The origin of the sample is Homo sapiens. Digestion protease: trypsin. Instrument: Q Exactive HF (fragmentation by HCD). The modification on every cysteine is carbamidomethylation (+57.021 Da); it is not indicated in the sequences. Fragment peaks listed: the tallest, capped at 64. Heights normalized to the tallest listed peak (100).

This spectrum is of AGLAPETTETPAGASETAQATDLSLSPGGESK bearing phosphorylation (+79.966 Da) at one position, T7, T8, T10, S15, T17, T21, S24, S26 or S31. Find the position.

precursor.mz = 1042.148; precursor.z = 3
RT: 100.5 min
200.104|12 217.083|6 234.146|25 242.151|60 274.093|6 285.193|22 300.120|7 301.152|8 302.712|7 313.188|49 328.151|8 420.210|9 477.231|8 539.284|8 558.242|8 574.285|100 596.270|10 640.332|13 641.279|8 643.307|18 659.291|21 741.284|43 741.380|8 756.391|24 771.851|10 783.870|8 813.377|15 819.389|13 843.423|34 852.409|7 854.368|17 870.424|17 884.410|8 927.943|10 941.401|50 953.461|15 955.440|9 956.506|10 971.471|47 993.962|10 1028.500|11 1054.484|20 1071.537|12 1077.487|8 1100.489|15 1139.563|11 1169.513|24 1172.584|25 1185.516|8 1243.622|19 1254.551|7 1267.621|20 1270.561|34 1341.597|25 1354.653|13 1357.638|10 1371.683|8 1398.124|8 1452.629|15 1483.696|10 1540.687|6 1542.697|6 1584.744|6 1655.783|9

What is seen for y7 at 741.284 and y8 at 854.368 fits S26 and does not fit S24. S26 accounts for y7 at 741.284, y9 at 941.401 and y11 at 1169.513, which T21 cannot do. When tested against y2 at 234.146, y4 at 420.210 and y6 at 574.285, the placement at S26 holds and the placement at S31 does not. The site of modification is S26; the peptide is AGLAPETTETPAGASETAQATDLSLS(+79.97)PGGESK.

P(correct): 0.99
Matched peaks:
| m/z | ion |
|---|---|
| 234.146 | y2 |
| 420.210 | y4 |
| 477.231 | y5 |
| 574.285 | y6 |
| 741.284 | y7 |
| 854.368 | y8 |
| 941.401 | y9 |
| 1054.484 | y10 |
| 1169.513 | y11 |
| 1270.561 | y12 |
| 1341.597 | y13 |
| 1540.687 | y15 |
| 1077.487 | y22²⁺ |
| 242.151 | b3 |
| 313.188 | b4 |
| 539.284 | b6 |
| 640.332 | b7 |
| 741.380 | b8 |
| 870.424 | b9 |
| 971.471 | b10 |
| 1139.563 | b12 |
| 1267.621 | b14 |
| 1354.653 | b15 |
| 1483.696 | b16 |
| 1584.744 | b17 |
| 1655.783 | b18 |
| 643.307 | y7-H3PO4 |
| 756.391 | y8-H3PO4 |
| 843.423 | y9-H3PO4 |
| 956.506 | y10-H3PO4 |
| 1071.537 | y11-H3PO4 |
| 1172.584 | y12-H3PO4 |
| 1243.622 | y13-H3PO4 |
| 1371.683 | y14-H3PO4 |
| 1452.629 | y14-NH3 |
| 1028.500 | y22-H3PO4²⁺ |
| 1357.638 | y28-H3PO4²⁺ |
| 1398.124 | y28-NH3²⁺ |
| 852.409 | b9-H2O |
| 953.461 | b10-H2O |
| 285.193 | a4 |
| 200.104 | int(AQ) |
| 217.083 | int(SE) |
| 301.152 | int(TAQ) |
| 328.151 | int(PET) |
| 558.242 | int(PETTE) |
| 659.291 | int(PETTET) |